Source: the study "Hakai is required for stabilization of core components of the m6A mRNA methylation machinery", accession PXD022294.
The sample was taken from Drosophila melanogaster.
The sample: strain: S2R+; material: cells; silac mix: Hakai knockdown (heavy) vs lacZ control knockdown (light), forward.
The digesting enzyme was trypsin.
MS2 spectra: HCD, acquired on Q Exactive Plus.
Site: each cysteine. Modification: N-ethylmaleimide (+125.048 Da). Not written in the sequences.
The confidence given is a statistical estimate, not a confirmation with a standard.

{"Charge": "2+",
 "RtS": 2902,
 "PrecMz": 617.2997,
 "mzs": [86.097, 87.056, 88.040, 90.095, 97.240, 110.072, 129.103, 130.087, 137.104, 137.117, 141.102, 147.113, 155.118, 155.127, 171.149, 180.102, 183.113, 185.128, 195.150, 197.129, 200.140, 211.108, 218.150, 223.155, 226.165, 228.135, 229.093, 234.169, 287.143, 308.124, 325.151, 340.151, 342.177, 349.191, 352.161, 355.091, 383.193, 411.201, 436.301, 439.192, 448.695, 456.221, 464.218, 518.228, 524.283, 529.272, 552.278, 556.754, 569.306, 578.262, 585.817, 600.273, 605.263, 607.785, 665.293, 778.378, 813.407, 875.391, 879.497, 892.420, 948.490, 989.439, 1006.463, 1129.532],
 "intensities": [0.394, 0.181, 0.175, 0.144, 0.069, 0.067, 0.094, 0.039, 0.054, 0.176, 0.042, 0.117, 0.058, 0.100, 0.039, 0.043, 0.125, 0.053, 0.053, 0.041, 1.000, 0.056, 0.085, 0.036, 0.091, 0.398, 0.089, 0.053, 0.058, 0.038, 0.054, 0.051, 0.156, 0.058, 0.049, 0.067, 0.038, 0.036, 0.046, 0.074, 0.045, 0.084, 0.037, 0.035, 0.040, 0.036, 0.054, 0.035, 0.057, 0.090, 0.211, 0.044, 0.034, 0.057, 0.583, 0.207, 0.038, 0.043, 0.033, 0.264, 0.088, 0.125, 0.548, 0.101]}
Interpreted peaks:
mz,ion
147.11,y1 +K
218.15,y2 +A
349.19,y3 +M
464.22,y4 +D
578.26,y5 +N
665.29,y6 +S
778.38,y7 +I
892.42,y8 +N
1006.46,y9 +N
228.14,b2 +NL
342.18,b3 +N
456.22,b4 +N
569.31,b5 +I
129.10,y1-H2O
130.09,y1-NH3
875.39,y8-NH3
989.44,y9-NH3
211.11,b2-NH3
325.15,b3-NH3
439.19,b4-NH3
552.28,b5-NH3
87.06,a1
200.14,a2
229.09,int. NN
86.10,L/I immonium
88.04,D immonium
First choice: NLNNISNDMAK
Est. probability: 0.99
Mass error: +2.4 ppm; Matched intensity: 68%; Cleavages seen: 9 of 10; Species: Drosophila melanogaster